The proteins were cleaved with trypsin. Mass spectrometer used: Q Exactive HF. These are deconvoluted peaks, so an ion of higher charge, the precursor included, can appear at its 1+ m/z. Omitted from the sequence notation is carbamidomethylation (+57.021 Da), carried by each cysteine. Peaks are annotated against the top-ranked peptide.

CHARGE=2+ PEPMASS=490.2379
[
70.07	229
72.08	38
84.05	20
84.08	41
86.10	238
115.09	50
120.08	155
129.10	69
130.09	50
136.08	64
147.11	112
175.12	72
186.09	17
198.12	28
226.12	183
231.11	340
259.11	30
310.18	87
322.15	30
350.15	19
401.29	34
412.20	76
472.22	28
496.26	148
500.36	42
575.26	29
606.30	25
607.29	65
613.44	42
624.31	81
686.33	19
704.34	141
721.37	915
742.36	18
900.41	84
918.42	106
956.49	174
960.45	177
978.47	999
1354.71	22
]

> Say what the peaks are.
147.11 = y1 +K, 310.18 = y2 +Y, 496.26 = y3 +W, 624.31 = y4 +Q, 721.37 = y5 +P, 259.11 = b2 +[-17.0265]-QF, 129.10 = y1-H2O, 130.09 = y1-NH3, 606.30 = y4-H2O, 607.29 = y4-NH3, 704.34 = y5-NH3, 84.05 = a1, 231.11 = a2, 198.12 = PQ-CO internal, 226.12 = PQ internal, 322.15 = WY-CO internal, 350.15 = WY internal, 412.20 = PQW internal, 575.26 = PQWY internal, 70.07 = imm(P), 84.08 = imm(K-NH3), 120.08 = imm(F), 136.08 = imm(Y)

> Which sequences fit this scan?
[-17.0265]-QFPQWYK (99%)

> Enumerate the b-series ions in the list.
b2.